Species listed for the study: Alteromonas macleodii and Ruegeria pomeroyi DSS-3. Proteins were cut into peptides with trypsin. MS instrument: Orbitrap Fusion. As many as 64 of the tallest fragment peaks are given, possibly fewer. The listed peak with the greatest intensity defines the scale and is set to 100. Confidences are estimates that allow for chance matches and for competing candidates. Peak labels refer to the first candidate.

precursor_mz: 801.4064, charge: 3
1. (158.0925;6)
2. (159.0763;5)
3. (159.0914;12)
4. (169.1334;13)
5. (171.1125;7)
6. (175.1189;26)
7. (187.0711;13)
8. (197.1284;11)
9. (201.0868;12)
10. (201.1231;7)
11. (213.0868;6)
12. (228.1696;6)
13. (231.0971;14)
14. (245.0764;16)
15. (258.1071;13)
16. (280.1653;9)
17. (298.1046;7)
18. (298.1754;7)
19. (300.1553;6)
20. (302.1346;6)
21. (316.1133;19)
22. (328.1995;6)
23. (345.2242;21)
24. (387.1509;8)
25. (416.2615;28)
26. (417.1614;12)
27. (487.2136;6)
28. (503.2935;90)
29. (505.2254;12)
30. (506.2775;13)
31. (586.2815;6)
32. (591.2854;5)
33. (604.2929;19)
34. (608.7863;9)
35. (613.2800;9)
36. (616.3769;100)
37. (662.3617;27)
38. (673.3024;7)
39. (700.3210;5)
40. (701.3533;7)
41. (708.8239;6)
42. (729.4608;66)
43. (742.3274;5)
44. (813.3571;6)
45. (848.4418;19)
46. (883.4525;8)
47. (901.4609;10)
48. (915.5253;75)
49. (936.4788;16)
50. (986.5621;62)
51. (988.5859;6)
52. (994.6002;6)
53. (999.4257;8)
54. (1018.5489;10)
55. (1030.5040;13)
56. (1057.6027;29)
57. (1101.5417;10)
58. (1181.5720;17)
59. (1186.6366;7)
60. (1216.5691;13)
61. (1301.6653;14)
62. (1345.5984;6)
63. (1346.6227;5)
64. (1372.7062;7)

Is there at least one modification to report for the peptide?
No modification to report.

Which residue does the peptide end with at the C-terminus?
R (arginine).

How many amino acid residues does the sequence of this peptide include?
Residue count: 24.

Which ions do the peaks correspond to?
y_6 at 616.38 | y_5 at 503.29 | y_9 at 915.53 | y_7 at 729.46 | y_10 at 986.56 | y_11 at 1057.60 | y_4 at 416.26 | y_1 at 175.12 | y_3 at 345.22 | b_6 at 604.29 | int(EAD) at 316.11 | int(DE) at 245.08 | y_13 at 1301.67 | int(TE) at 231.10 | int(AD) at 187.07 | b_12 at 1216.57 | b_10 at 1030.50 | int(PV-28) at 169.13 | int(AAD) at 258.11 | int(TEAD) at 417.16 | int(EA) at 201.09 | int(PV) at 197.13 | b_11 at 1101.54 | b_9 at 901.46 | b_12(2+) at 608.79 | int(PVTEAD) at 613.28 | int(DSSP) at 387.15 | b_9-18 at 883.45 | b_3-17 at 298.18 | b_13(2+) at 673.30 | int(EAD-18) at 298.10 | y_12 at 1186.64 | int(VT) at 201.12 | int(GL) at 171.11 | y_14 at 1372.71 | b_2 at 228.17 | int(TEA) at 302.13 | int(TE-18) at 213.09 | b_13 at 1345.60 | y_3-17 at 328.20 | int(DAL) at 300.16 | b_6-18 at 586.28 | y_1-17 at 158.09 | b_14(2+) at 708.82 | b_14-17(2+) at 700.32 | int(SA) at 159.08

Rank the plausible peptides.
VKSDSSPVTEADEAADALISAGLR, probability 0.99

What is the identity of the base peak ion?
m/z 616.3769 is identified as y_6, representing the last 6 residues (ISAGLR), charge 1+.

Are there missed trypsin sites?
Number missed: 1, directly after K2.

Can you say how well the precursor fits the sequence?
A theoretical m/z of 801.4064 puts the error at 0.0 ppm.